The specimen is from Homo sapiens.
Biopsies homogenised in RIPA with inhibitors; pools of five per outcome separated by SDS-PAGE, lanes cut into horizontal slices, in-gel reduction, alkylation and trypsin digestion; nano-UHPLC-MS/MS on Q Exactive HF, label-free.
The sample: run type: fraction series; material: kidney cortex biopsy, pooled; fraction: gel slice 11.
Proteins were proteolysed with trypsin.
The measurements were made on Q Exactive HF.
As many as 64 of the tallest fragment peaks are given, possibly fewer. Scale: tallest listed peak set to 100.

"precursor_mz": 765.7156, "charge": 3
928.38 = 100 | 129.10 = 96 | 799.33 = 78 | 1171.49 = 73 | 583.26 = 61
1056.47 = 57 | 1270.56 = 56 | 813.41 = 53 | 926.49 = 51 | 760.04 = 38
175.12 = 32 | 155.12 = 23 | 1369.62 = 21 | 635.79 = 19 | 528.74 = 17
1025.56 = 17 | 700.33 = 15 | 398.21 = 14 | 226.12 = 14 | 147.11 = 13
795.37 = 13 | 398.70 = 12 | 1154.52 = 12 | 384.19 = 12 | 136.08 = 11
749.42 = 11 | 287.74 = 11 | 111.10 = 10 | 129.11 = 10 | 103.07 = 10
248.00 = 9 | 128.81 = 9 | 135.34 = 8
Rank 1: [Delta:H(2)C(2)]-KGGDQTSLLVVDKETDNMYR (prob. 0.65) or other (prob. 0.35)
Assignments: 129.11 is R immonium; 136.08 is Y immonium; 155.12 is b1; 175.12 is y1; 384.19 is b4; 398.21 is b8-H2O++; 398.70 is b8-NH3++; 528.74 is y8++; 583.26 is y4; 635.79 is y10++; 700.33 is b7; 760.04 is precursor-NH3+++; 799.33 is y6; 813.41 is b8; 926.49 is b9; 928.38 is y7; 1025.56 is b10; 1056.47 is y8; 1171.49 is y9; 1270.56 is y10; 1369.62 is y11